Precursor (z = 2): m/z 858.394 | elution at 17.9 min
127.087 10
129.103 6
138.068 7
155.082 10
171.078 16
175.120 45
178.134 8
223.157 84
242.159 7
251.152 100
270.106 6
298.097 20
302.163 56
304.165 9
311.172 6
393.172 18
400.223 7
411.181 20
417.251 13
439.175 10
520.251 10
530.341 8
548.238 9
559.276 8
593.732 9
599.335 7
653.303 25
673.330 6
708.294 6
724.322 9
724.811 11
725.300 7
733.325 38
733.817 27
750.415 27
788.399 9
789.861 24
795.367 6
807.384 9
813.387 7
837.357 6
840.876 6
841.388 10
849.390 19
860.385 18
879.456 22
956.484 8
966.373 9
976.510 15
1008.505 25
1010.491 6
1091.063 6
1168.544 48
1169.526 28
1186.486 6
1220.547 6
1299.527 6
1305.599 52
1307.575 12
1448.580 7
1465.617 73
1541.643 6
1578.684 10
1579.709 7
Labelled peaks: y1 +R 175.120 | y2 +E 304.165 | y3 +L 417.251 | y4 +I 530.341 | y6 +GY 750.415 | y7 +E 879.456 | y8 +E 1008.505 | y9 +C[Carbamidomethyl] 1168.544 | y10 +H 1305.599 | y10++ 653.303 | y11 +C[Carbamidomethyl] 1465.617 | y11++ 733.325 | y12 +L 1578.684 | y12++ 789.861 | b2 +HL 251.152 | b3 +C[Carbamidomethyl] 411.181 | b4 +H 548.238 | b7 +C[Carbamidomethyl]EE 966.373 | b9++ +GY 593.732 | b10 +I 1299.527 | b12 +LE 1541.643 | y3-NH3 400.223 | y11-NH3 1448.580 | y11-H2O++ 724.322 | y11-NH3++ 724.811 | b3-H2O 393.172 | a2 223.157 | a4 520.251 | precursor-H2O++ 849.390 | int(C[Carbamidomethyl]H-CO) 270.106 | int(C[Carbamidomethyl]H) 298.097
Proposed peptide: HLC[Carbamidomethyl]HC[Carbamidomethyl]EEGYILER
Conf.: almost certain, 99%
Modifications: carbamidomethylation on C3 and carbamidomethylation on C5
Cleavages seen: 11 of 12
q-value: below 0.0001
Source protein: Low-density lipoprotein receptor-related protein 2 (LRP2, P98164)

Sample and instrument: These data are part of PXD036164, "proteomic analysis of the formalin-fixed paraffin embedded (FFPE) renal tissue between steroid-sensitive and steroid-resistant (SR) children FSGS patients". Material from Homo sapiens was analysed. Conditions of this sample: material: kidney biopsy, formalin-fixed paraffin-embedded; clinical group: focal segmental glomerulosclerosis (children). Cleaved with trypsin. Run on Q Exactive HF, fragmented with HCD.